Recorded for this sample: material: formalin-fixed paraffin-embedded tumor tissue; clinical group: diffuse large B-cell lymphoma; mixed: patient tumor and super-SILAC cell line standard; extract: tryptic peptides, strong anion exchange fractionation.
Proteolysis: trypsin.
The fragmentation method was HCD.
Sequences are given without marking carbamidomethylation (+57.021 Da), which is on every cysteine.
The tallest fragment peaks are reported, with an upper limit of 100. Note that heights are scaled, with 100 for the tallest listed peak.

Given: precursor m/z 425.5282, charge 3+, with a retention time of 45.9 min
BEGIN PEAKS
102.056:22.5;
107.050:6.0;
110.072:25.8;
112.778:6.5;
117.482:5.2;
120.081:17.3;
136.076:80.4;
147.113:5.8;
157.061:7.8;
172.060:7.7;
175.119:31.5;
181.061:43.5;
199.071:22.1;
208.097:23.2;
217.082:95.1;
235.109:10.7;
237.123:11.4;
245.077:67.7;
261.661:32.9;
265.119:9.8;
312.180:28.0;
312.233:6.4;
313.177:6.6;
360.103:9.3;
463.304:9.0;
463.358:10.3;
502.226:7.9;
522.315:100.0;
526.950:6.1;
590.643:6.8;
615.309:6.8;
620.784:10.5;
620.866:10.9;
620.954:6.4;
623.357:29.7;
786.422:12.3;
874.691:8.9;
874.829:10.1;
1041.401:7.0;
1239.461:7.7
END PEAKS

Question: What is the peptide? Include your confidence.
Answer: DEDEYTPLHR
Estimated probability: 0.99

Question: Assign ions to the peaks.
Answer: 102.056 is imm(E) | 110.072 is imm(H) | 136.076 is imm(Y) | 175.119 is y1 | 217.082 is a2 | 237.123 is YT-28 internal | 245.077 is b2 | 261.661 is y4^2 | 265.119 is YT internal | 312.180 is y2 | 360.103 is b3 | 522.315 is y4 | 623.357 is y5 | 786.422 is y6